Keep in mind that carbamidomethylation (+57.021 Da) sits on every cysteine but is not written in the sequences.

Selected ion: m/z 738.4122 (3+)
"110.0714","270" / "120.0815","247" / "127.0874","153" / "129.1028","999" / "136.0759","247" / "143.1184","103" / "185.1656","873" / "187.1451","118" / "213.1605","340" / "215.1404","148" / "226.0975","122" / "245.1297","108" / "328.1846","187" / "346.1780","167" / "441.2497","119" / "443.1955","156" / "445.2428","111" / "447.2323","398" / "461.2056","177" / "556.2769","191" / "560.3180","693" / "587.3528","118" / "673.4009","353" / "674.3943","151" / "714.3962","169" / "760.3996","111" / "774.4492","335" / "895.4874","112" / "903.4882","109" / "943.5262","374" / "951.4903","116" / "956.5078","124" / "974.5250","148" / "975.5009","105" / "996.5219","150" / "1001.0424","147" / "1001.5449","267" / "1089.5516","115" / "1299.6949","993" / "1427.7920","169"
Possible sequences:
* VIDPFTIKPLDAETIISNAR: 0.99
Calculated monoisotopic mass: 2212.2103 Da
Precursor error: +2.0 ppm
Bonds covered: 11 of 19
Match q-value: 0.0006
From protein: transketolase (TKTL1, A0A6J0TKD4)
Taxon: Pogona vitticeps
Annotation:
"110.0714","270" [none] / "120.0815","247" [immonium F] / "127.0874","153" [none] / "129.1028","999" [none] / "136.0759","247" [none] / "143.1184","103" [none] / "185.1656","873" [a2] / "187.1451","118" [int(TI-28)] / "213.1605","340" [b2] / "215.1404","148" [int(TI)] / "226.0975","122" [none] / "245.1297","108" [int(PF)] / "328.1846","187" [b3] / "346.1780","167" [int(PFT)] / "441.2497","119" [none] / "443.1955","156" [none] / "445.2428","111" [none] / "447.2323","398" [y4] / "461.2056","177" [int(DPFT)] / "556.2769","191" [none] / "560.3180","693" [y5] / "587.3528","118" [int(PFTIK)] / "673.4009","353" [y6] / "674.3943","151" [none] / "714.3962","169" [y13^2+] / "760.3996","111" [none] / "774.4492","335" [y7] / "895.4874","112" [none] / "903.4882","109" [y8] / "943.5262","374" [y17^2+] / "951.4903","116" [none] / "956.5078","124" [y9-18] / "974.5250","148" [y9] / "975.5009","105" [none] / "996.5219","150" [none] / "1001.0424","147" [y18^2+] / "1001.5449","267" [y18^2+ 13C] / "1089.5516","115" [y10] / "1299.6949","993" [y12] / "1427.7920","169" [y13]

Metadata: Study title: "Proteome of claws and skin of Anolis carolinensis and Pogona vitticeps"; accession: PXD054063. Species in the dataset: Anolis carolinensis and Pogona vitticeps. Experimental condition: material: back skin. Protease: trypsin. Mass spectrometer: Orbitrap Exploris 480. Fragmentation method: HCD.